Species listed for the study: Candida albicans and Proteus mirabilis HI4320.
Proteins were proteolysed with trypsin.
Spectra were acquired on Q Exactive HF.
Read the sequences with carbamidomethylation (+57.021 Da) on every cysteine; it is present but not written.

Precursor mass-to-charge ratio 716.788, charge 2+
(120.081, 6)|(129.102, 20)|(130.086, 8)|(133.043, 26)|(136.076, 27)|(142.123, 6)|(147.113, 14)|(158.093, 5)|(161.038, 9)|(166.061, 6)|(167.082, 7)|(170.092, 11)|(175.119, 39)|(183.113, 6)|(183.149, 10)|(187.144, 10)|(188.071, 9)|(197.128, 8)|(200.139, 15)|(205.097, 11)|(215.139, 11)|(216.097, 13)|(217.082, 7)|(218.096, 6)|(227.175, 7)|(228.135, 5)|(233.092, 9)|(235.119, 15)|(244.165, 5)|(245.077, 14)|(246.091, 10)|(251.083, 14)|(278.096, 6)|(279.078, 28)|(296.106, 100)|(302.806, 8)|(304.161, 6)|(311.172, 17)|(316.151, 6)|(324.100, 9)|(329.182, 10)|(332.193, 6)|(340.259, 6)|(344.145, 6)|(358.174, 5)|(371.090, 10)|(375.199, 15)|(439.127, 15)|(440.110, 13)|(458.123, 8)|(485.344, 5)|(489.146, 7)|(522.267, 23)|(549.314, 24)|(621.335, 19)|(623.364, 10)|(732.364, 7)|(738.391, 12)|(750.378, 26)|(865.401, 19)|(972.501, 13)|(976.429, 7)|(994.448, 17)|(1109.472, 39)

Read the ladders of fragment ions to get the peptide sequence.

The precursor, m/z 716.788 with charge state 2+, has neutral mass 1431.561 Da.

y series read C-terminus first; origin at water plus a proton (19.018):
y1 175.119: +156.101 = R
y2 304.161: +129.042 = E
y3 375.199: +71.038 = A
y4 522.267: +147.068 = F
y5 621.335: +99.068 = V
y6 750.378: +129.043 = E
y7 865.401: +115.023 = D
y8 994.448: +129.047 = E
y9 1109.472: +115.024 = D
Remainder from the last y ion to MH+: 323.10 = a gap (could be C(+57.02) + Y, in either order)

Reading the b ions from the N-terminus, with a proton (1.007) as the start:
b2 324.100: +323.093 = a gap (could be C(+57.02) + Y, in either order)
b3 439.127: +115.027 = D

Result: [gap 323.093]DEDEVFAER, incomplete where a mass is shown.

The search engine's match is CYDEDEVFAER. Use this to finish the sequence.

323.093 Da is C[+57.0215]Y, whose residues add up to 323.094.
The whole peptide comes to 1431.561 Da, against 1431.561 measured.

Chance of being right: 0.99
Identified fragments: 120.081 imm. F | 133.043 a1+ | 136.076 imm. Y | 158.093 y1-NH3+ | 175.119 y1+ | 217.082 internal DE-CO | 245.077 internal DE | 296.106 a2+ | 304.161 y2+ | 311.172 y5++ | 324.100 b2+ | 344.145 internal DEV | 358.174 y3-NH3+ | 375.199 y3+ | 439.127 b3+ | 489.146 internal DEDE | 522.267 y4+ | 621.335 y5+ | 732.364 y6-H2O+ | 750.378 y6+ | 865.401 y7+ | 976.429 y8-H2O+ | 994.448 y8+ | 1109.472 y9+